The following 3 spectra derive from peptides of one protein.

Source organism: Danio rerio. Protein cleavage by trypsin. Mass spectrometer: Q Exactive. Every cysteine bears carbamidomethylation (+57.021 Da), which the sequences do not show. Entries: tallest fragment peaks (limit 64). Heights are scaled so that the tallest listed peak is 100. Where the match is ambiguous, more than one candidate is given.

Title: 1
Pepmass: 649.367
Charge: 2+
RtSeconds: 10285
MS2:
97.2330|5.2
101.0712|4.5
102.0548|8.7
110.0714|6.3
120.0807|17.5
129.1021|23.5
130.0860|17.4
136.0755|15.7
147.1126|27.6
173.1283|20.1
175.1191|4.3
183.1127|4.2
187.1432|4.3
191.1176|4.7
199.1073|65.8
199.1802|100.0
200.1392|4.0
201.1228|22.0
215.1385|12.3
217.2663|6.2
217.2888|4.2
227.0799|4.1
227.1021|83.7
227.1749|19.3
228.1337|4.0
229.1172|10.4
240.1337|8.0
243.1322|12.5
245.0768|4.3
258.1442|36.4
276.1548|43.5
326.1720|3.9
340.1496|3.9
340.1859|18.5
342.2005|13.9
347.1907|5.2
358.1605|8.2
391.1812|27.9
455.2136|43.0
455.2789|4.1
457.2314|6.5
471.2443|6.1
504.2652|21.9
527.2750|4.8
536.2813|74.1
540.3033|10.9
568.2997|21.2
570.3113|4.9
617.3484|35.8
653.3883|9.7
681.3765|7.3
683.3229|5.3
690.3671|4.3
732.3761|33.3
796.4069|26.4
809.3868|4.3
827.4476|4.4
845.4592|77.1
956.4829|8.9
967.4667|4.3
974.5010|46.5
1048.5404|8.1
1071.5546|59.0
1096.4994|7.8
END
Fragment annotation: 199.1802 is a2+; 227.1021 is internal PE; 845.4592 is y7+; 536.2813 is y9++; 199.1073 is internal PE-CO; 1071.5546 is y9+; 974.5010 is y8+; 276.1548 is y2+; 455.2136 is internal PELD; 258.1442 is y2-H2O+; 617.3484 is y5+; 732.3761 is y6+; 391.1812 is y3+; 147.1126 is y1+; 129.1021 is y1-H2O+; 201.1228 is internal LD-CO; 504.2652 is y4+; 568.2997 is internal PELDL; 227.1749 is b2+; 340.1859 is internal IPE; 130.0860 is y1-NH3+; 342.2005 is internal LDL; 243.1322 is internal EL; 215.1385 is internal EL-CO; 229.1172 is internal LD; 653.3883 is a6+; 956.4829 is y8-H2O+; 102.0548 is E immonium; 358.1605 is internal ELD; 681.3765 is b6+; 457.2314 is internal DLLD; 471.2443 is internal ELDL; 527.2750 is y9-H2O++; 827.4476 is y7-H2O+; 245.0768 is internal DE; 340.1496 is internal ELD-H2O
Suggested sequence: LIPELDLLDEK
ID confidence: confident
Next best: nothing close

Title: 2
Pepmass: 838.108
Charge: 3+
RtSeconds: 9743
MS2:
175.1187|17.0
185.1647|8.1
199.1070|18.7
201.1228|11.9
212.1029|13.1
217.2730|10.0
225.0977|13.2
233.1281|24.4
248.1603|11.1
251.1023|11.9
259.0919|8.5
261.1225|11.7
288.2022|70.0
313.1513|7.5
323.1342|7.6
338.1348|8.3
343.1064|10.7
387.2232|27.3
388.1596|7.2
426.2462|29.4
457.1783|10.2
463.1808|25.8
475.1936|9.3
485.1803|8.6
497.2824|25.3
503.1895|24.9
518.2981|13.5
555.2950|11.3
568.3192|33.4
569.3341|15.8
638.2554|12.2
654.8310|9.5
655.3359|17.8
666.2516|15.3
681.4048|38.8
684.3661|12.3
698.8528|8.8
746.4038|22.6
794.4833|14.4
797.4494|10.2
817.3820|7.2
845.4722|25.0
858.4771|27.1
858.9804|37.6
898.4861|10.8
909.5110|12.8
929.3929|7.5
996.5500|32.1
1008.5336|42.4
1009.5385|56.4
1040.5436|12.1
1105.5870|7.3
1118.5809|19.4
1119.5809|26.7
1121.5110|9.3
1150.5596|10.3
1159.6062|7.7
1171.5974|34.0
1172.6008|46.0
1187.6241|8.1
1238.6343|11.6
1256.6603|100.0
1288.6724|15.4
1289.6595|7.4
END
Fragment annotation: 1256.6603 is b11+; 1009.5385 is b9-NH3+; 681.4048 is y7+; 568.3192 is y6+; 996.5500 is y10+; 426.2462 is y4+; 1119.5809 is y21-H2O++; 463.1808 is internal PYSD; 497.2824 is y5+; 233.1281 is internal PY-CO; 175.1187 is y1+; 569.3341 is b5+; 794.4833 is y8+; 909.5110 is y9+; 684.3661 is b6+; 251.1023 is internal YS; 261.1225 is internal PY; 1238.6343 is b11-H2O+; 555.2950 is b10-H2O++; 898.4861 is b8+; 797.4494 is b7+; 1159.6062 is y11+
Suggested sequence: KQQAIDLTQTEPYSDIIAAPGPR
ID confidence: confident
Next best: nothing close
Probable co-eluting peptide: DYSHYYVTIEDLR (2+, m/z 837.40): 288.2022 is y2+; 503.1895 is b4+; 666.2516 is b5+; 746.4038 is y6+; 845.4722 is y7+; 1008.5336 is y8+; 1171.5974 is y9+

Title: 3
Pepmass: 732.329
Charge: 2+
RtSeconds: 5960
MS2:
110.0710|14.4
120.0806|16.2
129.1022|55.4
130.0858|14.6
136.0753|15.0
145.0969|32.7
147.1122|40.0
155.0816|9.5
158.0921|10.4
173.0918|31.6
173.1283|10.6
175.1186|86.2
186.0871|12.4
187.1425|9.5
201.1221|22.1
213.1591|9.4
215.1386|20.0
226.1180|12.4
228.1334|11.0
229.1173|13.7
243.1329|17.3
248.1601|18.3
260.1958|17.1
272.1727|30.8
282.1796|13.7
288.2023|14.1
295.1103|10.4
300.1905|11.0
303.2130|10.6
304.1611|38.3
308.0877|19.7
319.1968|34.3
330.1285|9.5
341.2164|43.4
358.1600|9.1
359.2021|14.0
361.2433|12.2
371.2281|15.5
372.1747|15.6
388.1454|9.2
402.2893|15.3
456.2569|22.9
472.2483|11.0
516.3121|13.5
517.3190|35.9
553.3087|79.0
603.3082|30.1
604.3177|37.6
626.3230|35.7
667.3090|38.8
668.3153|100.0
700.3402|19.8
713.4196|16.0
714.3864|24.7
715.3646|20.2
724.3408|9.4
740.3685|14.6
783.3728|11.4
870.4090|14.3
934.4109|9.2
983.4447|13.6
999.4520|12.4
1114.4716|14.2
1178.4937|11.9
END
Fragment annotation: 175.1186 is y1+; 553.3087 is y5+; 145.0969 is a2+; 173.0918 is b2+; 456.2569 is y4+; 700.3402 is y6+; 870.4090 is y8-CH4SO+; 359.2021 is y3+; 999.4520 is y9-CH4SO+; 158.0921 is y1-NH3+; 155.0816 is b2-H2O+; 934.4109 is y8+; 358.1600 is internal LDE
Suggested sequence: TALDESM[Oxidation]M[Oxidation]PPPSR
ID confidence: confident
Next best: nothing close

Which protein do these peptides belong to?
Double-strand-break repair protein rad21 homolog A (rad21a, Q6TEL1).

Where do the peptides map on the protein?
TALDESMMPPPSR (460-472), LIPELDLLDEK (530-540), KQQAIDLTQTEPYSDIIAAPGPR (617-639).

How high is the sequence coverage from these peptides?
A total of 47 of 643 residues (7%).